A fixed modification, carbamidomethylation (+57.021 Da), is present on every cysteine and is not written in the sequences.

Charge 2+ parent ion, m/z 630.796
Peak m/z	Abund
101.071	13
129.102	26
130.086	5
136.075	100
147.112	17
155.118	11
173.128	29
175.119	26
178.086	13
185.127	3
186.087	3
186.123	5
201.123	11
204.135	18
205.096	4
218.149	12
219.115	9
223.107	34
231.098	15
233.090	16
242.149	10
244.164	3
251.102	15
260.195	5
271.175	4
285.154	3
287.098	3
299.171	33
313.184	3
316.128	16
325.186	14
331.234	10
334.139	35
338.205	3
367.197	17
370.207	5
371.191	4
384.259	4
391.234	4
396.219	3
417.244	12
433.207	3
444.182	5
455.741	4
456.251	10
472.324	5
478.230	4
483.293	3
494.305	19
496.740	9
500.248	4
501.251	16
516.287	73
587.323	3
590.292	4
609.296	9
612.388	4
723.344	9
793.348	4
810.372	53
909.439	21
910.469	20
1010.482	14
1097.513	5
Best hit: YSTVSNNQYGK (confidence 99%)
Mods: none | Formula: C54H81N15O20 | Observed mass: 1259.577 Da | Residues whose order the peaks leave open: N7-Q8
Assigned peaks:
imm Q: 101.071
y_1-H2O: 129.102
y_1-NH3: 130.086
imm Y: 136.075
y_1: 147.112
internal TV-CO: 173.128
y_2-H2O: 186.123
internal TV: 201.123
y_2: 204.135
a_2: 223.107
b_2-H2O: 233.090
b_2: 251.102
b_3-H2O: 334.139
y_3: 367.197
b_4-H2O: 433.207
internal SNNQ: 444.182
y_4-NH3: 478.230
y_9-H2O^2+: 496.740
y_5: 609.296
y_6: 723.344
y_7-NH3: 793.348
y_7: 810.372
y_8: 909.439
y_9: 1010.482
y_10: 1097.513

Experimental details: Derived from Homo sapiens. Experimental condition: run type: fraction series; strain: HCCLM3; material: cells; health: hepatocellular carcinoma; method: Q Exactive, data-dependent LC-MS/MS. The spectra were recorded with HCD fragmentation.